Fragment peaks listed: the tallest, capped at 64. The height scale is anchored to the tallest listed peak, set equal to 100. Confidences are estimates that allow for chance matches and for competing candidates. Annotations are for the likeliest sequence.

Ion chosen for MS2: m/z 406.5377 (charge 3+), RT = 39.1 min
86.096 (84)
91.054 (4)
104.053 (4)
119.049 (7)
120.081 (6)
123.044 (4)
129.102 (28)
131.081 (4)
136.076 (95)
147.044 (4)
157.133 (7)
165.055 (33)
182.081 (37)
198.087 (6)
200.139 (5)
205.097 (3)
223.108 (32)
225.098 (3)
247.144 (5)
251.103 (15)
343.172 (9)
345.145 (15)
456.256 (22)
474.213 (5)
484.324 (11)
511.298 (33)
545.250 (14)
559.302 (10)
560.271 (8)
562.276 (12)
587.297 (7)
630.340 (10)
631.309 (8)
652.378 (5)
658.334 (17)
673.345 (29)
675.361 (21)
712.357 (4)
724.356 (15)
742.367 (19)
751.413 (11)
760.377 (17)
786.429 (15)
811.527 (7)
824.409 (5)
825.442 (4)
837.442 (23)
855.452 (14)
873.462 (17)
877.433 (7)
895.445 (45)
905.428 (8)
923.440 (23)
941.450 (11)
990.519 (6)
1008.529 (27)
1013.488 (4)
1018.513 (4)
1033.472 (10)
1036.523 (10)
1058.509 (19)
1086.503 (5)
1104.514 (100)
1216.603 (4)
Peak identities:
- y1 +Y, 182.081
- y2 +Y, 345.145
- y4 +KS, 560.271
- y5 +A, 631.309
- y8 +RDM, 1033.472
- y9 +A, 1104.514
- b4, 456.256
- b5 +M, 587.297
- b6 +A, 658.334
- b7 +K, 786.429
- b8 +S, 873.462
- b9 +Y, 1036.523
- y9-H2O, 1086.503
- b8-H2O, 855.452
- b9-H2O, 1018.513
- a2, 157.133
- a5, 559.302
- a6, 630.340
- a9, 1008.529
- int(AK), 200.139
- int(SY-CO), 223.108
- int(SY), 251.103
- int(ARD), 343.172
- int(ARDM), 474.213
- imm. L/I, 86.096
- imm. M, 104.053
- imm. Y, 136.076
Call: LARDMAKSYY, secure
Elemental formula: C54H84N14O16S | Theoretical neutral mass: 1216.5910 Da | Bonds covered: 8 of 9

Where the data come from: Species in the dataset: Homo sapiens and Human immunodeficiency virus 1. Experimental condition: strain: CD4.221-C*12:02; material: B lymphoblastoid cells; treatment: HIV-1 NL4-3 PolV472A infection; genotype: virus Pol V472A mutant; time: 3 days post infection; extract: HLA class I peptides (W6/32 immunoprecipitation); fraction: even fraction pool. Digestion protocol: none (no protease). For these measurements the instrument was Q Exactive HF.